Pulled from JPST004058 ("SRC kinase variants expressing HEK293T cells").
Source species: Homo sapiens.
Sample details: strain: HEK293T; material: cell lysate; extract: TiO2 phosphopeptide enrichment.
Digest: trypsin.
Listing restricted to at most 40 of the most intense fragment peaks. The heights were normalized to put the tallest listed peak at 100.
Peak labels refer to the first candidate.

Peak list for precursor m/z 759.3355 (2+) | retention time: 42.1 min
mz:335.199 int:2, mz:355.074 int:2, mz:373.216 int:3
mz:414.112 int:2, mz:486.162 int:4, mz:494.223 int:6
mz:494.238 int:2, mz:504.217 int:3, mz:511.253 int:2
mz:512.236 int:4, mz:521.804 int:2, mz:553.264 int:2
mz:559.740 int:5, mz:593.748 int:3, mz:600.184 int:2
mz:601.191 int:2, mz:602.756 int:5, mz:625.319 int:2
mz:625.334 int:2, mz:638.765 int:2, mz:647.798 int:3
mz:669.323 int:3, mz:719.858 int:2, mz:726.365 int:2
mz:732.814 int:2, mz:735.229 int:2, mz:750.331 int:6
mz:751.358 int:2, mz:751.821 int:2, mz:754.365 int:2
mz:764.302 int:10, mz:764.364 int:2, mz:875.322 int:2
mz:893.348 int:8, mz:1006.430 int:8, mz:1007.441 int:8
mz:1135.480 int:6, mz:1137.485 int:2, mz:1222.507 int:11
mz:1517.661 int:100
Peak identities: y5 764.302; y6 893.348; y7 1006.430; y8 1135.480; y9 1222.507; b5 512.236; b6 625.319; b7 754.365; y9-H2O(2+) 602.756; y10-NH3(2+) 638.765; b5-H2O 494.223; a7 726.365; precursor-H2O(2+) 750.331; precursor 1517.661; int. LEY[Phospho] 486.162; int. LEY[Phospho]D 601.191; y7 isotope 1007.441
Top hit: [Gln->pyro-Glu]-QLASELEY[Phospho]DMKK
Match probability: 90%
Theoretical neutral mass: 1516.6521 Da
Mass error: +2.9 ppm
Bond coverage: 5 of 11
Protein: Condensin-2 complex subunit D3 (NCAPD3, P42695)
Species: Homo sapiens
Neutral mass: 1516.656 Da
Order not fixed by the main ion series: Q1-A3, Y8-K12